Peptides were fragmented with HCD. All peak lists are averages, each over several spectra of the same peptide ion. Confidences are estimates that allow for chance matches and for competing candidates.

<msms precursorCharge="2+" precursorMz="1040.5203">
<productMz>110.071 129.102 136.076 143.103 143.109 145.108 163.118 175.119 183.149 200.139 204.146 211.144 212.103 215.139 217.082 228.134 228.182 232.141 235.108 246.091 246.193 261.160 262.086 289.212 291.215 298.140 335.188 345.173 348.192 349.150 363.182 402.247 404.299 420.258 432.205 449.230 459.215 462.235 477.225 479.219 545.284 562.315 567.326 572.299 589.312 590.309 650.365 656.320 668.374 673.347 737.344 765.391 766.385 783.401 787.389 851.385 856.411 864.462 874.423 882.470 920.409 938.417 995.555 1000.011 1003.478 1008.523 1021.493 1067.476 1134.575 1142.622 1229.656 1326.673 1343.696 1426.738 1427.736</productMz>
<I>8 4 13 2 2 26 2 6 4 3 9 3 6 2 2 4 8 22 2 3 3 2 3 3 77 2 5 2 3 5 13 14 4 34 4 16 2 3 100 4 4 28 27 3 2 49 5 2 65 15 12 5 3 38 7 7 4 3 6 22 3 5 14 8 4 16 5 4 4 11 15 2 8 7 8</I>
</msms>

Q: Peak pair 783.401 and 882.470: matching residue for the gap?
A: A gap of 99.069 fits valine (V), residue mass 99.068.

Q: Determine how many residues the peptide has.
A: Number of residues: 15.

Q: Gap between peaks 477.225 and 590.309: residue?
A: The gap is 113.084, which matches leucine or isoleucine (L/I), residue mass 113.084.

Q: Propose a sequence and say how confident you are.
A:
1. [+144.1021]-SMNIM[+15.9949]NSFLVDTFEK[+144.1021] 0.99

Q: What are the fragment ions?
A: 291.215 is y1 +K[+144.1021], 420.258 is y2 +E, 567.326 is y3 +F, 668.374 is y4 +T, 783.401 is y5 +D, 882.470 is y6 +V, 995.555 is y7 +L, 1142.622 is y8 +F, 1229.656 is y9 +S, 1343.696 is y10 +N, 232.141 is b1 +[+144.1021]-S, 363.182 is b2 +M, 477.225 is b3 +N, 590.309 is b4 +I, 737.344 is b5 +M[+15.9949], 851.385 is b6 +N, 938.417 is b7 +S, 402.247 is y2-H2O, 650.365 is y4-H2O, 765.391 is y5-H2O, 864.462 is y6-H2O, 1326.673 is y10-NH3, 1426.738 is y11-CH4SO, 345.173 is b2-H2O, 459.215 is b3-H2O, 572.299 is b4-H2O, 673.347 is b5-CH4SO, 787.389 is b6-CH4SO, 874.423 is b7-CH4SO, 920.409 is b7-H2O, 1021.493 is b8-CH4SO, 1067.476 is b8-H2O, 1134.575 is b9-CH4SO, 204.146 is a1, 335.188 is a2, 449.230 is a3, 562.315 is a4, 1008.523 is prec-CH4SO++, 200.139 is int NI-CO, 217.082 is int DT, 228.134 is int NI, 235.108 is int SF, 246.091 is int MN, 261.160 is int FL, 262.086 is int M[+15.9949]N, 348.192 is int SFL, 349.150 is int NSF, 462.235 is int NSFL, 145.108 is tag ion, 766.385 is y5-H2O isotope, 1427.736 is y11-CH4SO isotope

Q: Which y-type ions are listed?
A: y1, y2, y3, y4, y5, y6, y7, y8, y9 and y10.

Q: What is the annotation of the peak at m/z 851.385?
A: Ion: b6. m/z: 851.385. Corresponds to the first 6 residues (SMNIMN), charge 1+.

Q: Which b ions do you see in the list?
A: b1, b2, b3, b4, b5, b6 and b7.